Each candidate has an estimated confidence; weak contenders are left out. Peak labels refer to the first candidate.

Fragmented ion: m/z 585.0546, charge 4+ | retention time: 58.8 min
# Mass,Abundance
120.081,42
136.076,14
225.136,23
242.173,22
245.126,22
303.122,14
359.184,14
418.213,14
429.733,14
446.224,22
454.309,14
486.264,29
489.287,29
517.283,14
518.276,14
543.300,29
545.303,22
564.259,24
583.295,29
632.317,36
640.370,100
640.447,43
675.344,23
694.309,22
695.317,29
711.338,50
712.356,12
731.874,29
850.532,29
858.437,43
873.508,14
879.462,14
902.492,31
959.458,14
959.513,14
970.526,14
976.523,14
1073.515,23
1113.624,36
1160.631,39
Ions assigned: 120.081 is imm. F, 136.076 is imm. Y, 418.213 is b3, 489.287 is a4, 517.283 is b4, 583.295 is y4, 632.317 is b5, 694.309 is y5-NH3, 711.338 is y5, 731.874 is b12-NH3 2+, 959.458 is y7, 1073.515 is y8
ID: RFNVDKPFIFNTFQC(cam)YLK
Certainty: probable, 90%
Modifications: carbamidomethylation on C15 | Molecular formula: C111H161N27O27S | Theoretical neutral mass: 2336.1776 Da | Precursor error: +5.0 ppm | Explained intensity: 31% | Cleavages seen: 7 of 17 | Protein match: Proline dehydrogenase 1, mitochondrial (Prodh, Q9WU79) | Position in protein: 399-416 | Organism: Mus musculus | Observed mass: 2336.189 Da | Order taken from the database: R1-N3, K6-F10, T12-F13, C15-K18

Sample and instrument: The sample was sourced from Mus musculus. The proteins had been digested by trypsin. The mass spectrometer was TripleTOF 5600.